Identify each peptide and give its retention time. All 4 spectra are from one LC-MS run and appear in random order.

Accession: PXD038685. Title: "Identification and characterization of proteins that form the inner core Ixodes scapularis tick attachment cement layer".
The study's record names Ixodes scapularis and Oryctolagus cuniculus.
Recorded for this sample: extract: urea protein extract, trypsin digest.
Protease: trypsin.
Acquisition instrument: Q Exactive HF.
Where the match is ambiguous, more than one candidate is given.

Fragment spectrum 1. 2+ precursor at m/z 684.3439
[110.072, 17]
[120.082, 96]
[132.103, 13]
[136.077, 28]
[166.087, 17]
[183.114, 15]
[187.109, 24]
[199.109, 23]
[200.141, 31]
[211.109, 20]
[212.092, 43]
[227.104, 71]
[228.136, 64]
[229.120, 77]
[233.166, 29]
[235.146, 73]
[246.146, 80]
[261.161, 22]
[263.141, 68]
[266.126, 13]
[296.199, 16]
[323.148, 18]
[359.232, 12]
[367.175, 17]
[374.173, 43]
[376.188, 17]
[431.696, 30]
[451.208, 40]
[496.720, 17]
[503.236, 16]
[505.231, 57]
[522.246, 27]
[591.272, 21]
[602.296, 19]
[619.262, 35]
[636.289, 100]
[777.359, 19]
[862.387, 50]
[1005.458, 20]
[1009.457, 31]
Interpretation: ANHQANPEFLNL (almost certain, 99%)
Fragment annotation:
110.072 immonium H
120.082 immonium F
132.103 y1
199.109 int PE-CO
227.104 int PE
228.136 y2-H2O
229.120 y2-NH3
233.166 int FL-CO
246.146 y2
261.161 int FL
266.126 int HQ
323.148 b3
359.232 y3
367.175 b7(2+)
374.173 int PEF
431.696 b8(2+)
451.208 b4
496.720 b9-NH3(2+)
505.231 b9(2+)
522.246 b5
619.262 b6-NH3
636.289 b6
862.387 b8
1009.457 b9
Retention time: 90.9 min

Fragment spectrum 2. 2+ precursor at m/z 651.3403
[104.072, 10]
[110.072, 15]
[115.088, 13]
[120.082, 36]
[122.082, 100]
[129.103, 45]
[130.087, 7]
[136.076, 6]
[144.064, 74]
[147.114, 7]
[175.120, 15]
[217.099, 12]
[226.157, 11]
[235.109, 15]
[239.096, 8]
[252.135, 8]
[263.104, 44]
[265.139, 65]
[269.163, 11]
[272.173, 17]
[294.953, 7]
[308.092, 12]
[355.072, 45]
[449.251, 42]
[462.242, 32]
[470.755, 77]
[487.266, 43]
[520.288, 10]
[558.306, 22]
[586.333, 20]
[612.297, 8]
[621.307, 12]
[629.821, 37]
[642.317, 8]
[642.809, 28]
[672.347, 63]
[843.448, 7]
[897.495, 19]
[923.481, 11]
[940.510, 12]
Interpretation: FDVPK[Carbamyl]NAPTNR (highly likely, 90%)
Fragment annotation:
120.082 immonium F
175.120 y1
235.109 a2
263.104 b2
269.163 int PK[Carbamyl]
462.242 y8-NH3(2+)
470.755 y8(2+)
487.266 y4
520.288 y9(2+)
558.306 y5
672.347 y6
843.448 y7
923.481 y8-NH3
940.510 y8
Retention time: 58.3 min

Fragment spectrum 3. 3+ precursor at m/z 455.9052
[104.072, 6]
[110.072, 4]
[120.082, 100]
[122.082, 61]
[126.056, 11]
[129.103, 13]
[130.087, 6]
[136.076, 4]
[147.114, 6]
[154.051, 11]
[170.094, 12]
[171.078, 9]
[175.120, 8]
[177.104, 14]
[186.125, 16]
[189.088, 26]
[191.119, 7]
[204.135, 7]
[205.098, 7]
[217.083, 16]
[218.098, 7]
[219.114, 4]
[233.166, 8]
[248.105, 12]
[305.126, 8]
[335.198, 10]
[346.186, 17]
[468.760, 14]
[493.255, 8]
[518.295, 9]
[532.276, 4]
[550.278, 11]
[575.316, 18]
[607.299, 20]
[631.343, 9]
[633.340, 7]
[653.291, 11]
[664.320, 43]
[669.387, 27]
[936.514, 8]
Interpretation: SENVFRPFGQGK (almost certain, 99%)
Fragment annotation:
120.082 immonium F
129.103 y1-H2O
130.087 y1-NH3
147.114 y1
186.125 y2-H2O
189.088 a2
204.135 y2
217.083 b2
468.760 y8(2+)
518.295 y9(2+)
575.316 y10(2+)
633.340 y6
936.514 y8
Retention time: 73.2 min

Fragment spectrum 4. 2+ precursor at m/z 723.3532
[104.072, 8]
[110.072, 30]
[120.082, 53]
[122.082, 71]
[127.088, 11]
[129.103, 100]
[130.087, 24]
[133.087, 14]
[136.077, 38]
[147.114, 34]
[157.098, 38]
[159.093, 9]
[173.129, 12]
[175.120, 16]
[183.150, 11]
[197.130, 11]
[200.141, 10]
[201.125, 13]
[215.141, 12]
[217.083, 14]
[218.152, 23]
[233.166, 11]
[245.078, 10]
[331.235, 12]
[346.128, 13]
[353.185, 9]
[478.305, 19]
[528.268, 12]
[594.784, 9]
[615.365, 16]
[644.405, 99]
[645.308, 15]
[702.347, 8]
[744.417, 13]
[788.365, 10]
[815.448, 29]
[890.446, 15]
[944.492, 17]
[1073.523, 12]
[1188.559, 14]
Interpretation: [Carbamyl]-LTDEEAEHFLAK (highly likely, 90%)
Fragment annotation:
110.072 immonium H
120.082 immonium F
129.103 a1
130.087 y1-NH3
147.114 y1
157.098 b1
200.141 y2-H2O
201.125 y2-NH3
217.083 int TD
218.152 y2
245.078 int DE
331.235 y3
346.128 int TDE
478.305 y4
528.268 y9-H2O(2+)
594.784 y10(2+)
615.365 y5
645.308 y11(2+)
744.417 y6
815.448 y7
944.492 y8
1073.523 y9
1188.559 y10
Retention time: 88.1 min